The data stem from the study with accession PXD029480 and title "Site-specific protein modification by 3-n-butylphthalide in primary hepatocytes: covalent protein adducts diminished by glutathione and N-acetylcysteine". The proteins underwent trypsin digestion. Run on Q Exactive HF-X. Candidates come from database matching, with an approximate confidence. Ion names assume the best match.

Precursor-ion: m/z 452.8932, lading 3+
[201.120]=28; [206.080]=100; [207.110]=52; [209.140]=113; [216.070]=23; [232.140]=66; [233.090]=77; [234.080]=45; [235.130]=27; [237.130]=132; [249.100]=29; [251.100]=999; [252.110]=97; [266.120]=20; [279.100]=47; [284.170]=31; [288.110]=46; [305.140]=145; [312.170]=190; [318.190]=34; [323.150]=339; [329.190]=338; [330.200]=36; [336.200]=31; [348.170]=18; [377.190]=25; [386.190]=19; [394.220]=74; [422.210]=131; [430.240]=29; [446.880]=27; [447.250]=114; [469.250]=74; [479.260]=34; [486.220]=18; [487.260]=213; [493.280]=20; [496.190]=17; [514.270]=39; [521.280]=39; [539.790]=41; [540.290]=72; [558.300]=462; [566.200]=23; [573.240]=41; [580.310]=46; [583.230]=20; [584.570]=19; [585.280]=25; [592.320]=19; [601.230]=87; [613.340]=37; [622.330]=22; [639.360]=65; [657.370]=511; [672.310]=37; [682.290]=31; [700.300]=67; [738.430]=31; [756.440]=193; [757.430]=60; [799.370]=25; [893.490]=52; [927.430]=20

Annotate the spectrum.
232.140 = y2 +GR | 329.190 = y3 +P | 430.240 = y4 +T | 487.260 = y5 +G | 558.300 = y6 +A | 657.370 = y7 +V | 756.440 = y8 +V | 893.490 = y9 +H | 447.250 = y9^2 | 539.790 = y11^2 +GQ | 279.100 = b2 +DY | 601.230 = b5 +GQH | 700.300 = b6 +V | 799.370 = b7 +V | 927.430 = b9 +AG | 312.170 = y3-NH3 | 207.110 = y4-NH3^2 | 469.250 = y5-H2O | 235.130 = y5-H2O^2 | 540.290 = y6-H2O | 639.360 = y7-H2O | 738.430 = y8-H2O | 583.230 = b5-H2O | 682.290 = b6-H2O | 251.100 = a2 | 573.240 = a5 | 672.310 = a6 | 336.200 = int. HVV

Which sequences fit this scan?
- DYGQHVVAGTPGR: 0.99

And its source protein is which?
Eukaryotic initiation factor 4A-III (Eif4a3, Q3B8Q2), residues 154 to 166.